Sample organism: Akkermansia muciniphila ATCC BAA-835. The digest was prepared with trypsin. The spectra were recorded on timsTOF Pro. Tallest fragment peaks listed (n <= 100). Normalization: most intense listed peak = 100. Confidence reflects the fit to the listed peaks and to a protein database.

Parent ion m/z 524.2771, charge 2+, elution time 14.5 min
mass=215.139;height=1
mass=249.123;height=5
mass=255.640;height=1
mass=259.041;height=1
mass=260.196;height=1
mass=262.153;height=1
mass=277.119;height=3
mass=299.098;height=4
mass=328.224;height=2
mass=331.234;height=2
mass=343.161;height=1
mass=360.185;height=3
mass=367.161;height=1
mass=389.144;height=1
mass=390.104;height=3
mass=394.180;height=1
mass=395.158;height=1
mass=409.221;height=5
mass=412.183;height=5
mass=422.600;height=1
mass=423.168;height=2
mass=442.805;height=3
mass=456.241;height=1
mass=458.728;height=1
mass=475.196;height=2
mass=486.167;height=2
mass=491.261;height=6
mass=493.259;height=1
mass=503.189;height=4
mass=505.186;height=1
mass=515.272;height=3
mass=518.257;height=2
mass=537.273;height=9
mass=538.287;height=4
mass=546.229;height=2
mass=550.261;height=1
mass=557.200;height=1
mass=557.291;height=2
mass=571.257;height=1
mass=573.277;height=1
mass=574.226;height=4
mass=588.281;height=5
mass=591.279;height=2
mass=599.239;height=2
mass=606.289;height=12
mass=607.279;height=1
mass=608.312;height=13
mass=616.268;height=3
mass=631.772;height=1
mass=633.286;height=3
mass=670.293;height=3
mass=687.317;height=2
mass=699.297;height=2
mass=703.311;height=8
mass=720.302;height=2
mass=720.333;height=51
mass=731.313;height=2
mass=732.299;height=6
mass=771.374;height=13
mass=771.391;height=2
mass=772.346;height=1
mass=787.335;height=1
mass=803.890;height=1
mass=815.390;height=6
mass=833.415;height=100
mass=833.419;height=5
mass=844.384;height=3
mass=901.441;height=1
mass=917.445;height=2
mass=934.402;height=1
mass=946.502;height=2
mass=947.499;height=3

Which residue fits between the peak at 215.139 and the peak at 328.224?
The match is leucine or isoleucine (L/I): gap 113.085, residue mass 113.084.

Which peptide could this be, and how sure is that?
TLLNDC(cam)LAK - 99%

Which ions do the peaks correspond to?
720.333  y6
606.289  y5
703.311  y6-NH3
491.261  y4
833.419  y7
588.281  y5-H2O
503.189  internal LNDC(cam)
390.104  internal NDC(cam)
515.272  parent-H2O++
328.224  b3
946.502  y8
557.291  b5
331.234  y3
343.161  internal LND
456.241  internal LLND
901.441  b8
215.139  b2
Probable second peptide in the scan: EFYAQFSR (2+, m/z 524.25): y2 262.153, b2 277.119, y3 409.221, y4 537.273, y5 608.312, y6 771.374